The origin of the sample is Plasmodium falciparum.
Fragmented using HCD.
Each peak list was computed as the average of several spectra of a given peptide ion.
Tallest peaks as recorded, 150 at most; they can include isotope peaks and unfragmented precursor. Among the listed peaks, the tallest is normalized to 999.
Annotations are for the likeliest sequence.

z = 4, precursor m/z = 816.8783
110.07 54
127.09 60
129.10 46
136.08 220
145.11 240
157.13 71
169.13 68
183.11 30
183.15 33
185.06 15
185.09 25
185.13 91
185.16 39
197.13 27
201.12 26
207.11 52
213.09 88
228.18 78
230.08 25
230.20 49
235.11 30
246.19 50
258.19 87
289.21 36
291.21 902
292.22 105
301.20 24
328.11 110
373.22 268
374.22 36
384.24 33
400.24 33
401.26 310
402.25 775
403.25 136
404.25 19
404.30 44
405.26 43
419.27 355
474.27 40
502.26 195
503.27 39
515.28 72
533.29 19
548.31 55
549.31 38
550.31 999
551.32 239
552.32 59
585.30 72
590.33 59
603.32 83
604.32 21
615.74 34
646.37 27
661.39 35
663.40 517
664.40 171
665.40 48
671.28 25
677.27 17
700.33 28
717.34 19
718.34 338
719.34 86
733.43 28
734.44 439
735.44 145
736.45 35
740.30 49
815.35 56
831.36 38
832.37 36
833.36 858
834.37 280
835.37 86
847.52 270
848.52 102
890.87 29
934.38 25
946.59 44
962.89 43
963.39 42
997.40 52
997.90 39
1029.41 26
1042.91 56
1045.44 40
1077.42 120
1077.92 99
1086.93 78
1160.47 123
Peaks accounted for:
136.08 immonium Y
145.11 cleaved tag
157.13 internal LA-CO
185.09 internal DP-CO
185.13 internal LA
207.11 internal SF-CO
213.09 internal DP
230.20 a1
235.11 internal SF
258.19 b1
291.21 y1
292.22 y1+i
328.11 internal DDP
373.22 b2
374.22 b2+i
401.26 y2-H2O
402.25 y2-NH3
403.25 y2-NH3+i
404.25 y2-NH3+2i
419.27 y2
474.27 a3
502.26 b3
503.27 b3+i
533.29 y3-NH3
550.31 y3
551.32 y3+i
552.32 y3+2i
585.30 b4-H2O
646.37 y4-NH3
663.40 y4
664.40 y4+i
665.40 y4+2i
700.33 b5-H2O
718.34 b5
719.34 b5+i
734.44 y5
735.44 y5+i
736.45 y5+2i
833.36 b6
834.37 b6+i
835.37 b6+2i
847.52 y6
848.52 y6+i
890.87 b14^2
934.38 b15^2
946.59 y7
962.89 b16^2
963.39 b16^2+i
1042.91 b17^2
1045.44 b8
1077.42 b18-H2O^2
1077.92 b18-H2O^2+i
1160.47 b9
Peptide matches:
* [iTRAQ4plex]-LDETDDPDDYGDRESGC[Carbamidomethyl]SFVLALMQK[iTRAQ4plex] - 99%
Modified residues: an iTRAQ 4-plex tag on the N-terminus, carbamidomethylation on C17 and an iTRAQ 4-plex tag on K26
Theoretical neutral mass: 3263.4842 Da
Stretches of unproven order: T4-D5, P7-D8, Y10-E14, S18-F19